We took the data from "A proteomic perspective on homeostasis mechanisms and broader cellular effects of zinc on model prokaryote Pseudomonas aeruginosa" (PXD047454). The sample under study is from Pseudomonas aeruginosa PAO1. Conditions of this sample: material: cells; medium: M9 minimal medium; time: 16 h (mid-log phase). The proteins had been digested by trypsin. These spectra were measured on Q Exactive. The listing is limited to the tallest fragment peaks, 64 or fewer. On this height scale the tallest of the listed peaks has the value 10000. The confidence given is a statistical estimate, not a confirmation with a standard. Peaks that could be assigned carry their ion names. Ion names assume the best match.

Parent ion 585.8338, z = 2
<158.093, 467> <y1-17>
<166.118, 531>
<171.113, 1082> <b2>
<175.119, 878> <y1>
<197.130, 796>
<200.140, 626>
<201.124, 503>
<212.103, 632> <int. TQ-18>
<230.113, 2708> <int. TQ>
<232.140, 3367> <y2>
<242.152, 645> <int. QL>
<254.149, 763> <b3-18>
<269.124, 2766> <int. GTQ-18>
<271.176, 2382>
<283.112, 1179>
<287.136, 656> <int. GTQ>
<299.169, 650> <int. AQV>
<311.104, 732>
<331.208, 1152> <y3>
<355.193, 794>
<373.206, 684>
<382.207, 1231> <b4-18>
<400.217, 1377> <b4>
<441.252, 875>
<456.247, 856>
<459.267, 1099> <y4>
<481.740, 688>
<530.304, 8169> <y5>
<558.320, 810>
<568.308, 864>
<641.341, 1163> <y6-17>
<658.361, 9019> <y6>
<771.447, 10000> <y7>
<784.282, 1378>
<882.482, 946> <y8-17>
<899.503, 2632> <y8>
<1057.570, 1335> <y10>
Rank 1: LGTQLQAQVGR [0.99]
Molecular formula: C49H87N17O16
Calculated monoisotopic mass: 1169.6517 Da
Share of listed intensity explained: 79%
Backbone bonds with an ion: 10 of 10
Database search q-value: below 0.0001
From protein: Methyl-accepting chemotaxis protein McpK (mcpK, Q9HUB1)
Organism: Pseudomonas aeruginosa
Neutral mass: 1169.653 Da
Stretches of unproven order: none